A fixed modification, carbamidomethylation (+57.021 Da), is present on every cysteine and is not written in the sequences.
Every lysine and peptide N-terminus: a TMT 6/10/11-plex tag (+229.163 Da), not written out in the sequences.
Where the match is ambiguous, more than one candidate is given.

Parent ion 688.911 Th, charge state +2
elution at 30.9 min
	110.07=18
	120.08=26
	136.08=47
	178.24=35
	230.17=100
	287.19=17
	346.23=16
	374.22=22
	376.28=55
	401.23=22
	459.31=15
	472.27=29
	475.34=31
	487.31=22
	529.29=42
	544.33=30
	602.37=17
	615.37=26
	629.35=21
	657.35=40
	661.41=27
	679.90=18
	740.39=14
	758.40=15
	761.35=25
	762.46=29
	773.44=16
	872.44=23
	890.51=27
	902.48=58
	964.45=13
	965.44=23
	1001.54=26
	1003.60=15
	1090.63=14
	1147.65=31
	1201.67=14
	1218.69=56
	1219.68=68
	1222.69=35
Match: GSLGATGEVK
ID confidence: secure, 99%
Mods: only the fixed ones
Elemental formula: C54[13C]8H107N13[15N]2O19
Theoretical neutral mass: 1375.8077 Da
Explained intensity: 48%
Bond coverage: 9 of 9
Observed mass: 1375.807 Da
Residues the ladder does not order: none
Labelled peaks:
- tag ion, 230.17
- b(1), 287.19
- a(2), 346.23
- b(2), 374.22
- y(1), 376.28
- a(3), 459.31
- y(2), 475.34
- b(3), 487.31
- b(4), 544.33
- b(5), 615.37
- y(4), 661.41
- prec-H2O++, 679.90
- y(5), 762.46
- b(7), 773.44
- y(7), 890.51
- b(8), 902.48
- b(9), 1001.54
- y(8), 1003.60
- y(9), 1090.63

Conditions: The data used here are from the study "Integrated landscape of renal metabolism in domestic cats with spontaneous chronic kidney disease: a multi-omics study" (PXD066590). Sample: Felis catus. Recorded for this sample: material: kidney medulla. Proteins were digested with trypsin. Mass spectrometer used: Orbitrap Fusion Lumos.